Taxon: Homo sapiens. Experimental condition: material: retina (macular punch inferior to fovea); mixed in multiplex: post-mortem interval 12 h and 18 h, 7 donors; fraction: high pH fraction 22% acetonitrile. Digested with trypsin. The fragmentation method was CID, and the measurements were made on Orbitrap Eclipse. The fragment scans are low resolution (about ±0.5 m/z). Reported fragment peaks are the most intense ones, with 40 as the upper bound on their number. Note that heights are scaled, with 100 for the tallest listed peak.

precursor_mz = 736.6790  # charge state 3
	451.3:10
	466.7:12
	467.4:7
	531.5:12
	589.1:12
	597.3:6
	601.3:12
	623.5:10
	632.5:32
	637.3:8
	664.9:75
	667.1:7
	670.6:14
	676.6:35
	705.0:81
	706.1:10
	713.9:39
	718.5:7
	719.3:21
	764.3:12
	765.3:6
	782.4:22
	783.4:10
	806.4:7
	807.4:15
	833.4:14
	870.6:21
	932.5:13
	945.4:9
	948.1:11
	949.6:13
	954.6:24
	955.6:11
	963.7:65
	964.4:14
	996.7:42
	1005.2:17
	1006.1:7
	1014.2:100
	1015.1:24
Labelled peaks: 597.3: y4, 782.4: y6 +GQ, 945.4: y7 +Y, 718.5: b3 +(+304.21)-WIN, 833.4: b4 +D, 932.5: b5 +V, 589.1: b7(2+) +ED, 632.5: b8(2+) +S, 713.9: b9(2+) +Y, 806.4: b11(2+) +GQ, 870.6: b12(2+) +Q, 963.7: b13(2+) +W, 1014.2: b14(2+) +T, 764.3: y6-H2O, 623.5: b8-H2O(2+), 705.0: b9-H2O(2+), 954.6: b13-H2O(2+), 1005.2: b14-H2O(2+), 783.4: y6 iso1
Call: (+304.21)-WINDVEDSYGQQWTY (0.90)
PTMs: a TMTpro tag on the N-terminus | Elemental formula: C95[13C]7H139N21[15N]2O32 | Calculated mass: 2207.0132 Da | Mass error: +0.9 ppm | Matched intensity: 58% | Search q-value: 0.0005 | From protein: Sodium/potassium-transporting ATPase subunit alpha-1 (ATP1A1, P05023) | Location: 894-908 | Taxon: Homo sapiens | Neutral mass: 2207.015 Da | Order not fixed by the main ion series: W1-N3, E6-D7, G10-Q11